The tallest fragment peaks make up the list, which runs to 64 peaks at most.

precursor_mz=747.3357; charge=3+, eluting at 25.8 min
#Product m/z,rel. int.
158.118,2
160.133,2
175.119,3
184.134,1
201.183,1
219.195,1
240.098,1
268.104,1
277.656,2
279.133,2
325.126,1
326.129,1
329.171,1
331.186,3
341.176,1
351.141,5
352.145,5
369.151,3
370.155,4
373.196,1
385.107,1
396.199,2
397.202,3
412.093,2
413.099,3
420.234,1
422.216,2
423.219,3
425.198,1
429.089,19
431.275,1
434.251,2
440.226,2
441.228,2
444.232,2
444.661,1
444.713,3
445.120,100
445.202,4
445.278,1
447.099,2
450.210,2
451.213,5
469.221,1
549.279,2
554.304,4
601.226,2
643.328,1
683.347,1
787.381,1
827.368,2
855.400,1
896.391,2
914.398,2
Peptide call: [iTRAQ8plex]-EDYDSVEQDGDEPGPQR
Assignment confidence: fairly high
Modifications: an iTRAQ 8-plex tag on the N-terminus
Precursor mass error: +1.5 ppm
Matched intensity: 10%
Bonds covered: 8 of 16
Protein: RNA-binding protein 8A (Rbm8a, Q27W01)
Position in protein: 52-68
Peaks accounted for:
175.119 y1
277.656 y5²⁺
434.251 b1
440.226 y4-NH3
549.279 b2
554.304 y5
683.347 y6
827.368 b4
855.400 y8
896.391 b5-H2O
914.398 b5

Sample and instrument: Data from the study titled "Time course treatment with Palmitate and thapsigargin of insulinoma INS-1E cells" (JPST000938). The biological material was derived from Rattus rattus. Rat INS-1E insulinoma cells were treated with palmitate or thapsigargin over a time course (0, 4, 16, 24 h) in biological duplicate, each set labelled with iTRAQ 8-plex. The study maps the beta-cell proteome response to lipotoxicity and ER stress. Sample conditions: material: INS-1E insulinoma cells; strain: INS-1E. enzyme=trypsin. The measurements used LTQ Orbitrap Velos as the mass spectrometer and HCD for fragmentation.